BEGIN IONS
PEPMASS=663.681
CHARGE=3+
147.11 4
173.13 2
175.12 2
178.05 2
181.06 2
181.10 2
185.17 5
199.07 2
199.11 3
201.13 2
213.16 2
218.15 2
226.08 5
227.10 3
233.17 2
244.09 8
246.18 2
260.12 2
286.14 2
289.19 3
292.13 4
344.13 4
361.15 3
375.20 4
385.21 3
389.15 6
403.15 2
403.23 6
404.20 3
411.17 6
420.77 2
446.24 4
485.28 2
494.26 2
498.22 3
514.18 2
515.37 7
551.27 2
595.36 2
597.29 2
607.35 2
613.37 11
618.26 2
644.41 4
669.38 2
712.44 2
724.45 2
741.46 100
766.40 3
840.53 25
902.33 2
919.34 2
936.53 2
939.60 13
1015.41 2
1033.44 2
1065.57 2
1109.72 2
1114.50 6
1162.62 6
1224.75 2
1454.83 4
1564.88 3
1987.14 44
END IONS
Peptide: ENYQTEDGLVVPEVLRK 0.99
PTMs: none; Formula: C87H141N23O30; Monoisotopic mass: 1988.0215 Da; Cleavages seen: 10 of 16; Species: Saccharomyces cerevisiae; Precursor neutral mass: 1988.021 Da; Specificity: one end was not made by the enzyme; Stretches of unproven order: E1-N2, Y3-Q4, T5-E6, G8-L9, V14-R16
Fragment assignments:
- 147.11: y1
- 515.37: y4
- 644.41: y5
- 741.46: y6
- 840.53: y7
- 420.77: y7²⁺
- 939.60: y8
- 1109.72: y10
- 1224.75: y11
- 1454.83: y13
- 244.09: b2
- 724.45: y6-NH3
- 1564.88: y14-H2O
- 226.08: b2-H2O
- 389.15: b3-H2O
- 618.26: b5-H2O
- 919.34: b8-H2O
- 185.17: LV-CO internal
- 199.11: PE-CO internal
- 213.16: LV internal
- 227.10: PE internal
- 286.14: DGL internal
- 292.13: YQ internal
- 385.21: DGLV internal
- 403.15: TEDG internal
- 595.36: PEVLR internal

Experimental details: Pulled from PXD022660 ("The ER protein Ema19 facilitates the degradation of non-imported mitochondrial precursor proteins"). Species listed for the study: Chlamydomonas reinhardtii and Saccharomyces cerevisiae. Sample conditions: material: cell lysate; medium: full medium with 2% glucose; extract: GFP-Trap co-immunoprecipitation, on-bead tryptic digest. enzyme=trypsin. Instrument = Q Exactive HF. These are deconvoluted peaks, so an ion of higher charge, the precursor included, can appear at its 1+ m/z.